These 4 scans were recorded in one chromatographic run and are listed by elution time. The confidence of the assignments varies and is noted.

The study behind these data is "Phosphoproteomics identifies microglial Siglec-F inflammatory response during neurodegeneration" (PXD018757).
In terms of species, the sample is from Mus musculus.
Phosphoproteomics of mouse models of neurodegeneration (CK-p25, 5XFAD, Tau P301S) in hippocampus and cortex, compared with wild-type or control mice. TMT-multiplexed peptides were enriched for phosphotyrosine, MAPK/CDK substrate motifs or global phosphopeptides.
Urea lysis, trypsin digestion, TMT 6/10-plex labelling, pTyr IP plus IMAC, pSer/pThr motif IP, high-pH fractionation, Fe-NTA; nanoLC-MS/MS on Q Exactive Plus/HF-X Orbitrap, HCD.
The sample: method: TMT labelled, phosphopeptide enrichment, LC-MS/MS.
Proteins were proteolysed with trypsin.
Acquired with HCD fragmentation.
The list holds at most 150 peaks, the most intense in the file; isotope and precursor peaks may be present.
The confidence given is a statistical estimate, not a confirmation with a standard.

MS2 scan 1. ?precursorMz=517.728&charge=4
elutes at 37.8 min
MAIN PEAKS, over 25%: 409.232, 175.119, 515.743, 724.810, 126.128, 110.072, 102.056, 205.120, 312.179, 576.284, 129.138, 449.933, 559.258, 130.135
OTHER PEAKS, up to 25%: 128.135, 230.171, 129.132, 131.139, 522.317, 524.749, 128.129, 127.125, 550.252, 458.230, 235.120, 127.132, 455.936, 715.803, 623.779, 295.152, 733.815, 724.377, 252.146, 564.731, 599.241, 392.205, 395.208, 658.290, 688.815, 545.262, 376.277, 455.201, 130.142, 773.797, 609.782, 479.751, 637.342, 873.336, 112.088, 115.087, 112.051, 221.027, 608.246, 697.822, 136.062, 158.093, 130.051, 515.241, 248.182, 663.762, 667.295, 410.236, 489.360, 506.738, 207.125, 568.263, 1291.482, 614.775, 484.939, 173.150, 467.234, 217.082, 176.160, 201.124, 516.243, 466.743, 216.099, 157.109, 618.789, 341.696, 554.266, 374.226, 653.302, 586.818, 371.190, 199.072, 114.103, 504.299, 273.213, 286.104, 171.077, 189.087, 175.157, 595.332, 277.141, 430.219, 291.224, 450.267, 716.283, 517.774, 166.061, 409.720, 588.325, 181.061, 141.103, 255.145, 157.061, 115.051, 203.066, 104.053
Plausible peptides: {"(tmt)-GSSDGRGS(ph)DSESDLPHR": "85%", "(tmt)-GSSDGRGSDS(ph)ESDLPHR": "10%"}
Localization is not certain.
Molecular formula: C75[13C]4H128N26[15N]O36P
Identified fragments, taking the likeliest candidate: y3 = 409.232, y1 = 175.119, b9-H3PO4++ = 515.743, b13-H3PO4++ = 724.810, tag reporter = 126.128, immonium H = 110.072, immonium E = 102.056, y3++ = 205.120, y2 = 312.179, b4 = 576.284, tag reporter = 129.138, b10-H3PO4++ = 559.258, tag reporter = 130.135, tag reporter = 128.135, tag ion = 230.171, tag reporter = 129.132, tag reporter = 131.139, y4 = 522.317, tag reporter = 128.129, tag reporter = 127.125, b8-H3PO4++ = 458.230, int(PH) = 235.120, tag reporter = 127.132, b11-H3PO4++ = 623.779, y2-NH3 = 295.152, y6 = 724.377, b9++ = 564.731, b10-H2O++ = 599.241, y3-NH3 = 392.205, b6++ = 395.208, tag reporter = 130.142, b13++ = 773.797, y5 = 637.342, immonium R-NH3 = 112.088, b10++ = 608.246, y13-H3PO4++ = 697.822, y1-NH3 = 158.093, b11-H2O++ = 663.762, b12-H3PO4++ = 667.295, y3 isotope = 410.236, int(PH-CO) = 207.125, int(SE) = 217.082, b9-H3PO4++ isotope = 516.243, y1-H2O = 157.109, b2 = 374.226, int(SE-H2O) = 199.072, int(SE-CO) = 189.087, b12++ = 716.283, int(SD) = 203.066

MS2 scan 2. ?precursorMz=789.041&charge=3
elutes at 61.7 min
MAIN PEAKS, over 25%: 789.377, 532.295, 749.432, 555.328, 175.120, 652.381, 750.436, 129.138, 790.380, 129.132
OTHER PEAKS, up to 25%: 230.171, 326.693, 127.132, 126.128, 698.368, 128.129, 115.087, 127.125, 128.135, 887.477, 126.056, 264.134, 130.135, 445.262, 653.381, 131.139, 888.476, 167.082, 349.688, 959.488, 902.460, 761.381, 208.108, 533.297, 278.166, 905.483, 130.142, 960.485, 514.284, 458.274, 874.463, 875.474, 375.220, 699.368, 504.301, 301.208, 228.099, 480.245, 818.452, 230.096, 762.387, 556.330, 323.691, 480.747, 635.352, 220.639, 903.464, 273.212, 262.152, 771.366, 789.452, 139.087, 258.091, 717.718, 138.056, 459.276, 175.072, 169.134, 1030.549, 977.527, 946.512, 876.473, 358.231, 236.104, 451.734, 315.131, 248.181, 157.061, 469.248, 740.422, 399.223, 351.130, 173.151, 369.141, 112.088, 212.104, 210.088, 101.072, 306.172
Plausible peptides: {"(tmt)-AGSSPC(cam)LGSSSAASS(ph)PPPPVSR": "90%", "(tmt)-AGSSPC(cam)LGSSSAAS(ph)SPPPPVSR": "5%"}
Localization is not certain.
Molecular formula: C92[13C]4H159N27[15N]O37PS
Identified fragments, taking the likeliest candidate: b4 = 532.295, y7 = 749.432, y5 = 555.328, y1 = 175.120, y6 = 652.381, y7 isotope = 750.436, tag reporter = 129.138, tag reporter = 129.132, tag ion = 230.171, y6++ = 326.693, tag reporter = 127.132, tag reporter = 126.128, tag reporter = 128.129, tag reporter = 127.125, tag reporter = 128.135, tag reporter = 130.135, b3 = 445.262, y6 isotope = 653.381, tag reporter = 131.139, b8 = 959.488, b7 = 902.460, b4 isotope = 533.297, y5++ = 278.166, y9-H3PO4 = 905.483, tag reporter = 130.142, b8 isotope = 960.485, b4-H2O = 514.284, y4 = 458.274, a7 = 874.463, a7 isotope = 875.474, y7++ = 375.220, a4 = 504.301, b1 = 301.208, y8-H3PO4 = 818.452, int(PC(cam)-CO) = 230.096, y5 isotope = 556.330, y6-NH3 = 635.352, b7 isotope = 903.464, a1 = 273.212, y2 = 262.152, b6-H2O = 771.366, int(PC(cam)) = 258.091, y4 isotope = 459.276, int(SS) = 175.072, a7 2nd isotope = 876.473, b2 = 358.231, int(SS-H2O) = 157.061, immonium R-NH3 = 112.088

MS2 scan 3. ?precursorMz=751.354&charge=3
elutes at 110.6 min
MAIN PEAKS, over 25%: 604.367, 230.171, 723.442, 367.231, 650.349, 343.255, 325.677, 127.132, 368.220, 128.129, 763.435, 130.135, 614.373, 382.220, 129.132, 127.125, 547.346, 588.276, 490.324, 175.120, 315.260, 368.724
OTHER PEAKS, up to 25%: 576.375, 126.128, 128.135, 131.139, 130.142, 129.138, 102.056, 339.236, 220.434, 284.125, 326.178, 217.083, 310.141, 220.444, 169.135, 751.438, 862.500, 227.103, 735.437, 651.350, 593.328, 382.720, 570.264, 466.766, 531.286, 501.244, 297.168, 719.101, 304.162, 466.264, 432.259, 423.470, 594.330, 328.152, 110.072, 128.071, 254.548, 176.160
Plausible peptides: {"(tmt)-HPEGIVSEVEM(ox)LSS(ph)QER": "65%", "(tmt)-HPEGIVS(ph)EVEM(ox)LSSQER": "20%", "(tmt)-HPEGIVSEVEM(ox)LS(ph)SQER": "15%"}
Localization is not certain.
Identified fragments, taking the likeliest candidate: tag ion = 230.171, b1 = 367.231, b4 = 650.349, b4++ = 325.677, tag reporter = 127.132, tag reporter = 128.129, b5 = 763.435, tag reporter = 130.135, b5++ = 382.220, tag reporter = 129.132, tag reporter = 127.125, y5-H3PO4 = 588.276, y1 = 175.120, tag reporter = 126.128, tag reporter = 128.135, tag reporter = 131.139, tag reporter = 130.142, tag reporter = 129.138, immonium E = 102.056, a1 = 339.236, int(PEG) = 284.125, b4++ isotope = 326.178, b6 = 862.500, a5 = 735.437, b4 isotope = 651.350, b3 = 593.328, b5++ isotope = 382.720, b7-H2O++ isotope = 466.766, y4-H3PO4 = 501.244, b3++ = 297.168, y2 = 304.162, b7-H2O++ = 466.264, b3 isotope = 594.330, immonium H = 110.072

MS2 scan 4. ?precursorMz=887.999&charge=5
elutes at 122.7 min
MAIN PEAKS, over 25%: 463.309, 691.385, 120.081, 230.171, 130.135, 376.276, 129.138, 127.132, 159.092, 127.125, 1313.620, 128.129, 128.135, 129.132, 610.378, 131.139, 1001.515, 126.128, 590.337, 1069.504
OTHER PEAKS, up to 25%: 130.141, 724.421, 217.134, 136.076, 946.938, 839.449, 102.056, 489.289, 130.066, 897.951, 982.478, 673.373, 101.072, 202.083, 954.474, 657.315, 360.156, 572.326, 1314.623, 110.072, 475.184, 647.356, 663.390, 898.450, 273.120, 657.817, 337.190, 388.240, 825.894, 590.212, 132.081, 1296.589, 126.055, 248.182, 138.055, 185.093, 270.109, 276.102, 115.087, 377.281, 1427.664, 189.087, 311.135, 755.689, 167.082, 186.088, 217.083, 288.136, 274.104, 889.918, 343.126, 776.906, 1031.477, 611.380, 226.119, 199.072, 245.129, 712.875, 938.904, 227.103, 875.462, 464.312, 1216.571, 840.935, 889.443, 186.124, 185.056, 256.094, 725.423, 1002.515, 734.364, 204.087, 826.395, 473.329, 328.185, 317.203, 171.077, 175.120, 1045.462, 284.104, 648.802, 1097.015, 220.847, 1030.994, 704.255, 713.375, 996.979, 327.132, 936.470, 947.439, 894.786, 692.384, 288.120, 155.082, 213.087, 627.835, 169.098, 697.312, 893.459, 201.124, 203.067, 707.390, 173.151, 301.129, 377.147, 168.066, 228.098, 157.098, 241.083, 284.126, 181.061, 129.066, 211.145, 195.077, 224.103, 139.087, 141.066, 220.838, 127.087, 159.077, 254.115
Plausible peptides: {"(tmt)-SATTTPSGS(ph)PRTS(ph)QQNVSNASEGSTWNPFDDDNFSK(tmt)": "55%", "(tmt)-SATTTPSGS(ph)PRT(ph)SQQNVSNASEGSTWNPFDDDNFSK(tmt)": "35%"}
Localization is not certain.
Identified fragments, taking the likeliest candidate: y2 = 463.309, b5 = 691.385, immonium F = 120.081, tag ion = 230.171, tag reporter = 130.135, y1 = 376.276, tag reporter = 129.138, tag reporter = 127.132, immonium W = 159.092, tag reporter = 127.125, y9 = 1313.620, tag reporter = 128.129, tag reporter = 128.135, tag reporter = 129.132, y3 = 610.378, tag reporter = 131.139, b9-H3PO4 = 1001.515, tag reporter = 126.128, b4 = 590.337, y7 = 1069.504, tag reporter = 130.141, y4 = 724.421, int(PF-CO) = 217.134, b16-H3PO4++ = 946.938, y5 = 839.449, immonium E = 102.056, b3 = 489.289, b5-H2O = 673.373, immonium Q = 101.072, int(SN) = 202.083, y6 = 954.474, y9++ = 657.315, int(PFD) = 360.156, b4-H2O = 572.326, y9 isotope = 1314.623, int(PFDD) = 475.184, a5 = 663.390, int(SNA) = 273.120, y9++ isotope = 657.817, b2 = 388.240, b14-H3PO4++ = 825.894, int(PFDDD) = 590.212, y9-NH3 = 1296.589, int(PS) = 185.093, int(ASE-H2O) = 270.109, y1 isotope = 377.281, y10 = 1427.664, int(ST) = 189.087, int(PS-H2O) = 167.082, int(NA) = 186.088, int(SE) = 217.083, int(TW) = 288.136, int(SEG) = 274.104, b15-H3PO4++ = 889.918, y3 isotope = 611.380, int(SE-H2O) = 199.072, int(PF) = 245.129, b15++ = 938.904, b7 = 875.462, y2 isotope = 464.312, y8 = 1216.571, int(SEG-H2O) = 256.094, y4 isotope = 725.423, b9-H3PO4 isotope = 1002.515, b14-H3PO4++ isotope = 826.395, b1 = 317.203, int(ST-H2O) = 171.077, b17++ = 1045.462, y9-NH3++ = 648.802, b19-H3PO4++ = 1097.015, int(PFDDDN) = 704.255, y6-H2O = 936.470, b16-H3PO4++ isotope = 947.439, b5 isotope = 692.384, int(ASE) = 288.120, b11-H3PO4++ = 627.835, y4-NH3 = 707.390, int(WN) = 301.129, int(DNF) = 377.147, int(PS-CO) = 157.098, int(AS-H2O) = 141.066, int(AS) = 159.077